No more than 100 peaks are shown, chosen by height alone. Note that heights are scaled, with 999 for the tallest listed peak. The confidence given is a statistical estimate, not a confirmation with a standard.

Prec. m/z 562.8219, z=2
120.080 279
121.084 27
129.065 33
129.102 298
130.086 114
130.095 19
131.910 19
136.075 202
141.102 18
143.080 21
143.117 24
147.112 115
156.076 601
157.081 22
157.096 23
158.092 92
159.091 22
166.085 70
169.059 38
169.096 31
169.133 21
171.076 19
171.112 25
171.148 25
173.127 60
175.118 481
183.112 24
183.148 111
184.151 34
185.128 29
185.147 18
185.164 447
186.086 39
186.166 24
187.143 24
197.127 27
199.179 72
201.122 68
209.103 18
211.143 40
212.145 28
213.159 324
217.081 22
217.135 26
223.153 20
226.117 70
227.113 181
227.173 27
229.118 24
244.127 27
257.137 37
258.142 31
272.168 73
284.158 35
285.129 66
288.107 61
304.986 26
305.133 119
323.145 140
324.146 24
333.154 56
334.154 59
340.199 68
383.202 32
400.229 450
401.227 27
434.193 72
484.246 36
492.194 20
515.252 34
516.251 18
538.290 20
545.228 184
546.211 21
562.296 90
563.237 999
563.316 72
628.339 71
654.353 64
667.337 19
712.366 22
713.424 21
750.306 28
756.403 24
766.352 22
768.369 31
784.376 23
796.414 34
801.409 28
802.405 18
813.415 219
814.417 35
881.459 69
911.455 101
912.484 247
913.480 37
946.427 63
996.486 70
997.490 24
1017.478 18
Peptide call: LVVGQLDPQR
Match confidence: 0.99
Molecular formula: C49H85N15O15; Bond coverage: 7 of 9; Source protein: Glutaminyl-peptide cyclotransferase-like protein (Qpctl, Q8BH73); Precursor neutral mass: 1123.629 Da; Order taken from the database: L1-V2, P8-Q9
Identified fragments:
175.118: y1+
400.229: y3+
515.252: y4+
628.339: y5+
756.403: y6+
813.415: y7+
912.484: y8+
213.159: b2+
158.092: y1-NH3+
383.202: y3-NH3+
185.164: a2+
186.166: a2+ iso1
516.251: y4+ iso1
814.417: y7+ iso1
913.480: y8+ iso1

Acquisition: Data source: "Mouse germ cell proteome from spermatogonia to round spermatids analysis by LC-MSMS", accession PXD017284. Organism of origin: Mus musculus. Sample details: material: male germ cells; fraction: fraction 3. enzyme=trypsin. Peptides were fragmented with HCD and the spectra were recorded on Q Exactive HF.